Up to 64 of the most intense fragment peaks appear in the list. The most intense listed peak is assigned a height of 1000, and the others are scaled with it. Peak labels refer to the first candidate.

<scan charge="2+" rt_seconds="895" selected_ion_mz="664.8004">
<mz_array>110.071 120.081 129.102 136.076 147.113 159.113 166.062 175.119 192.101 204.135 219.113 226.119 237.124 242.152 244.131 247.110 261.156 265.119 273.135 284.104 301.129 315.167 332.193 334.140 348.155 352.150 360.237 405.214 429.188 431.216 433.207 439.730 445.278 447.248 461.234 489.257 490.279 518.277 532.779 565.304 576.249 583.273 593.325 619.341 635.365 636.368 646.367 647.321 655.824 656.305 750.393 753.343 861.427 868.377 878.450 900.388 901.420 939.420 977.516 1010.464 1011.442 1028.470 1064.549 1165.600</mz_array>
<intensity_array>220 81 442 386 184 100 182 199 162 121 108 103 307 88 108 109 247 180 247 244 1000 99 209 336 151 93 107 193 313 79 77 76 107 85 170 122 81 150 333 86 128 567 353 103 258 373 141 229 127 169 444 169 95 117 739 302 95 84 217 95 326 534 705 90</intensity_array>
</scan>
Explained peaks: 110.071 (imm H), 120.081 (imm F), 129.102 (y1-H2O), 136.076 (imm Y), 147.113 (y1), 244.131 (y2-NH3), 261.156 (y2), 273.135 (a2), 301.129 (b2), 429.188 (b3), 461.234 (y4), 583.273 (y9^2+), 753.343 (y6), 1010.464 (y8-H2O), 1011.442 (y8-NH3), 1028.470 (y8)
Peptide call: YHQFYEAENK
Confidence: 0.98
Runners-up: none close
Mods: none
Molecular formula: C61H81N15O19
Mass error: +2.2 ppm
Explained intensity: 36%
Backbone bonds with an ion: 7 of 9
Taxon: Cellulophaga lytica
Order not shown by the fragments: Y5-E6, A7-E8
Likely co-fragmented peptide: YTSVQDFQGKR (2+), giving 175.119 (y1), 265.119 (b2), 352.150 (b3), 360.237 (y3), 635.365 (y5), 750.393 (y6), 878.450 (y7), 977.516 (y8), 1064.549 (y9), 1165.600 (y10)

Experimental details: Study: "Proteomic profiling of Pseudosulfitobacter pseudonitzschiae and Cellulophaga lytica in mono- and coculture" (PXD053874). Species in the dataset: Cellulophaga lytica and Pseudosulfitobacter pseudonitzschiae. Proteins were proteolysed with trypsin. Fragment spectra were generated by HCD and measured on Orbitrap Exploris 480.